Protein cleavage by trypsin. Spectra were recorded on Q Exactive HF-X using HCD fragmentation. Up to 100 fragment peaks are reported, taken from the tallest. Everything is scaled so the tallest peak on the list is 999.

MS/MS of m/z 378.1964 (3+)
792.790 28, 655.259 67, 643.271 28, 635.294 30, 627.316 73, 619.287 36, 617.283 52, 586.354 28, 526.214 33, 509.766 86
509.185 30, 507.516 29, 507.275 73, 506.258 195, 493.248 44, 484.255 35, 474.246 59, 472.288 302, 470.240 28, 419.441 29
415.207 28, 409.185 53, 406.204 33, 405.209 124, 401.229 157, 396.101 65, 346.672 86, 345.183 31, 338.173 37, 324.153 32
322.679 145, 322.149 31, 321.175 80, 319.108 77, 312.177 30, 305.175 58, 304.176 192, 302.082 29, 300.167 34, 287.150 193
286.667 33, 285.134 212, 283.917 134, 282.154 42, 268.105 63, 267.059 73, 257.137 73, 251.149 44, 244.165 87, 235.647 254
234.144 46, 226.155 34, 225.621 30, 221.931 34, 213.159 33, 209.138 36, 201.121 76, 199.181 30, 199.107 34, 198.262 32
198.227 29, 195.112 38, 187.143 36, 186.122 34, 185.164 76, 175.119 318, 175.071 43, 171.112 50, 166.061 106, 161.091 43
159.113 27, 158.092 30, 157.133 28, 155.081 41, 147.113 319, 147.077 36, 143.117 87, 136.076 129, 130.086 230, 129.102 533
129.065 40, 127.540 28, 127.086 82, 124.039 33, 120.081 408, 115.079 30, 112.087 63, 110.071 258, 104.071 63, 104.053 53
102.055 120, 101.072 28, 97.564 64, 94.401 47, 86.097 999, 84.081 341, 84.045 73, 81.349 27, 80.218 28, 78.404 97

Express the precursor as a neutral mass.
(m/z − 1.00728) × 3 = 1131.567 Da.

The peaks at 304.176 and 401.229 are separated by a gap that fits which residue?
The gap is 97.053, which matches proline (P), residue mass 97.053.

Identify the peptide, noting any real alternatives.
FRPPETTER - secure

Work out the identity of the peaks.
175.119 (y_1) | 405.209 (y_3) | 506.258 (y_4) | 635.294 (y_5) | 493.248 (y_8(2+)) | 304.176 (b_2) | 401.229 (b_3) | 201.121 (b_3(2+)) | 627.316 (b_5) | 415.207 (b_7(2+)) | 158.092 (y_1-17) | 617.283 (y_5-18) | 484.255 (y_8-18(2+)) | 287.150 (b_2-17) | 406.204 (b_7-18(2+)) | 324.153 (int(PPE)) | 84.045 (imm(E-18)) | 102.055 (imm(E)) | 112.087 (imm(R-17)) | 120.081 (imm(F))

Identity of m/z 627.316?
m/z 627.316 = b_5; the first 5 residues (FRPPE), charge 1+.

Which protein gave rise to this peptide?
Importin-9 (IPO9, Q96P70), residues 96 to 104.

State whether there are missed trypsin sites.
Zero.